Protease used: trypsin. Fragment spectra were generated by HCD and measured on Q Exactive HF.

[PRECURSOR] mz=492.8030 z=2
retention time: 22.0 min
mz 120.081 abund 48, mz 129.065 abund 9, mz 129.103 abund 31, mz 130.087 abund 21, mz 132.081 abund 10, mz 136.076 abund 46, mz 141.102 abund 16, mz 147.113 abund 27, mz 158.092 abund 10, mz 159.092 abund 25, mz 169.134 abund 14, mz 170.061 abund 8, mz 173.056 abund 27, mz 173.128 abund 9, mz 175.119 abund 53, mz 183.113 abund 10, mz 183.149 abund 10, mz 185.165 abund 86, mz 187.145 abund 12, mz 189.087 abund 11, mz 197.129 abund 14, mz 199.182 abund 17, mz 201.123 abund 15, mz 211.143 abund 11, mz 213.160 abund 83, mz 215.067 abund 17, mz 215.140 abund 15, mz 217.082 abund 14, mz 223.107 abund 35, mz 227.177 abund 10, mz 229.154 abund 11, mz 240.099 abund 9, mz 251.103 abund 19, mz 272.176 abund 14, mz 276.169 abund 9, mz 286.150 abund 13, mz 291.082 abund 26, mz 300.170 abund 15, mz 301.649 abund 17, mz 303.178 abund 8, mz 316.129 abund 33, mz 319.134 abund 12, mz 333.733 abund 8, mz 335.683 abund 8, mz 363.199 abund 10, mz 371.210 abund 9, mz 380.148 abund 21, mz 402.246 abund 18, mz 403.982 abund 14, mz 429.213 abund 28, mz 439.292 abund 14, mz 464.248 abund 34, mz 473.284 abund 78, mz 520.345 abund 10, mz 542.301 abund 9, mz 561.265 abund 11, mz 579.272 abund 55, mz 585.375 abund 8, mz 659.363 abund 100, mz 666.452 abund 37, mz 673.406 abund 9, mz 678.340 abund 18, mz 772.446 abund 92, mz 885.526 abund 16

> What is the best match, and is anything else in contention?
1. VLLWAVQR	confident

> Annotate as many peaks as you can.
{"158.092": "y1-NH3", "159.092": "immonium W", "175.119": "y1", "185.165": "a2", "213.160": "b2", "286.150": "y2-NH3", "303.178": "y2", "371.210": "LWA internal", "402.246": "y3", "473.284": "y4", "659.363": "y5", "772.446": "y6", "885.526": "y7"}